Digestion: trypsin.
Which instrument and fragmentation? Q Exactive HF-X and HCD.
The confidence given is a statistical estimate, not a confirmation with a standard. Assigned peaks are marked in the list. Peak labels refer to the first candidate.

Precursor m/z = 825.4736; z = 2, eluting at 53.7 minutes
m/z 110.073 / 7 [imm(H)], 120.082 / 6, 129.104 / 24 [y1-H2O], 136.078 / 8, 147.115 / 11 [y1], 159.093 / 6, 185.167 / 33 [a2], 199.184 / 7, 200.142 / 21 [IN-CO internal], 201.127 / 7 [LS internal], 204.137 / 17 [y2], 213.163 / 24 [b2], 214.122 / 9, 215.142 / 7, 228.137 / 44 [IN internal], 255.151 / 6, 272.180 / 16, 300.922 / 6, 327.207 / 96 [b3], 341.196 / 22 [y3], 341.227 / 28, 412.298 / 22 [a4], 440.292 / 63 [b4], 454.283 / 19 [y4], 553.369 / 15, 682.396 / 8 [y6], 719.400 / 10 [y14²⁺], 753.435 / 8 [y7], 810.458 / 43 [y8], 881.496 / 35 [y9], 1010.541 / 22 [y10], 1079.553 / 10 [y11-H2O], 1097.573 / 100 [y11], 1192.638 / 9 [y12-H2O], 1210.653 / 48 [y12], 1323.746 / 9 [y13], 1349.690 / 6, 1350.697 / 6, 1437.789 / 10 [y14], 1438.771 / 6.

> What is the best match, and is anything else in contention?
VINLLSEAGAEVIHGK
Estimated confidence: 99%

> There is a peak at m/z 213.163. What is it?
Assignment for m/z 213.163: b2, i.e. the first 2 residues (VI), charge 1+.

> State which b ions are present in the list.
b2, b3 and b4.

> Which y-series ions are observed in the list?
y1, y2, y3, y4, y6, y7, y8, y9, y10, y11, y12, y13 and y14.